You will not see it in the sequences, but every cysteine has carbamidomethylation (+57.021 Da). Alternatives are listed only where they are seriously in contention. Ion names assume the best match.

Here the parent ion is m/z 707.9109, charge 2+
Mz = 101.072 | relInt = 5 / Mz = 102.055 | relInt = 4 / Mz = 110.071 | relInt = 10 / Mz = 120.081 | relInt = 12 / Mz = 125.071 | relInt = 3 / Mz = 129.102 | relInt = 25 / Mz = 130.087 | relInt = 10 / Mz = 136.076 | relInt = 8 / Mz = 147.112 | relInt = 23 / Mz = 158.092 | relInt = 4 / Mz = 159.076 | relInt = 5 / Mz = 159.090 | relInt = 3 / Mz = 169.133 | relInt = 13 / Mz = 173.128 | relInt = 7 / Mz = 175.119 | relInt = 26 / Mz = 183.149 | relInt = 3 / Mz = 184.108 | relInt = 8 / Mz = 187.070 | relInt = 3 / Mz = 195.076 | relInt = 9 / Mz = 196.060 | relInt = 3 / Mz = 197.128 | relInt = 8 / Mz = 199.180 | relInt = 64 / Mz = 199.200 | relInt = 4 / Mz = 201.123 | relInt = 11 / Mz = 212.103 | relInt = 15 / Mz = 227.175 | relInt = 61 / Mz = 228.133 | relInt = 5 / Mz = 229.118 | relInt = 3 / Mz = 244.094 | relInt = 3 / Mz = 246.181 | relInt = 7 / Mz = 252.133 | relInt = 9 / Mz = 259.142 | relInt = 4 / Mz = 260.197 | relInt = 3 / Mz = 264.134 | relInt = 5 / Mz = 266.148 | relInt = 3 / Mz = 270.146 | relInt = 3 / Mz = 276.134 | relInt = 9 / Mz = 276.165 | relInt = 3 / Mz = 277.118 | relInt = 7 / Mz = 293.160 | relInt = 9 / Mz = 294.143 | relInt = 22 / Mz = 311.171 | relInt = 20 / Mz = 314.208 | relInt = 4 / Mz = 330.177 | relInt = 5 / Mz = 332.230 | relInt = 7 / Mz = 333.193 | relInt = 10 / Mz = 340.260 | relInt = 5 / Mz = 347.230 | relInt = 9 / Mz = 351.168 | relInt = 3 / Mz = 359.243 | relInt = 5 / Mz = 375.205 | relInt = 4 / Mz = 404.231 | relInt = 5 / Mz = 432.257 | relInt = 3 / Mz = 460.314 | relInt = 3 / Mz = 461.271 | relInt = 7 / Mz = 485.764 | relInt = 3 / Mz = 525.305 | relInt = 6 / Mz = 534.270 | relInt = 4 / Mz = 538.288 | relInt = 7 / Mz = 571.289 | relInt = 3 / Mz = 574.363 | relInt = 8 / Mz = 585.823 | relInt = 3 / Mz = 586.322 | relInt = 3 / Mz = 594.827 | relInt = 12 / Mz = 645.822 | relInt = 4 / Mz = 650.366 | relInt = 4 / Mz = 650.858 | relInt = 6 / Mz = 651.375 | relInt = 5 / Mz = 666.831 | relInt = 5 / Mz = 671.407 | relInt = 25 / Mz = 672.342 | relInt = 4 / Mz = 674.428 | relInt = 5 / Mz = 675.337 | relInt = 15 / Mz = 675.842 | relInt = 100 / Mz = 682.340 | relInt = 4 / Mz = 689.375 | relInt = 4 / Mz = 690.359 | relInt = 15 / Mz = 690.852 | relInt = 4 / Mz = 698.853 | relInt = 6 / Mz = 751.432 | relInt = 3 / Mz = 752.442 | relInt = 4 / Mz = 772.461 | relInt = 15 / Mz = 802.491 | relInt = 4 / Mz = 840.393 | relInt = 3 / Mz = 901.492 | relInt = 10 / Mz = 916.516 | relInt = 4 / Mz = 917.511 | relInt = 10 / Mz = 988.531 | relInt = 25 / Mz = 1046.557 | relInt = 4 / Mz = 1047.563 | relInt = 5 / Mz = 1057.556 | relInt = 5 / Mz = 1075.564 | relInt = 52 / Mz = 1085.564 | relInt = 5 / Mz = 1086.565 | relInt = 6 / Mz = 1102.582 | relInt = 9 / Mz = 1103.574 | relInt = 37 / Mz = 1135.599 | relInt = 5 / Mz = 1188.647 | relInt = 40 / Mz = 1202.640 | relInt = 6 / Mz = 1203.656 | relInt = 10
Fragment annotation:
- 147.112: y1
- 332.230: y3
- 461.271: y4
- 574.363: y5
- 671.407: y6
- 772.461: y7
- 901.492: y8
- 988.531: y9
- 1075.564: y10
- 538.288: y10++
- 1188.647: y11
- 594.827: y11++
- 651.375: y12++
- 227.175: b2
- 340.260: b3
- 129.102: y1-H2O
- 130.087: y1-NH3
- 485.764: y9-H2O++
- 1057.556: y10-H2O
- 585.823: y11-H2O++
- 586.322: y11-NH3++
- 199.180: a2
- 314.208: internal LLS
- 525.305: internal PIEGK
- 102.055: imm(E)
Leading candidate: LLLSSETPIEGKK (prob. 99%)
Monoisotopic mass: 1413.8079 Da
Precursor mass error: -0.5 ppm
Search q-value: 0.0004
From protein: Adipocyte plasma membrane-associated protein (Apmap, Q9D7N9)
Protein positions: 183-195
Residues the ladder does not order: G11-K12

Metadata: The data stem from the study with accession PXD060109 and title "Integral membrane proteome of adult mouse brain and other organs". Species: Mus musculus. Sample conditions: genotype: wild type; material: heart; extract: integral membrane fraction (carbonate-extracted); time: adult. Digestion of the proteins employed trypsin.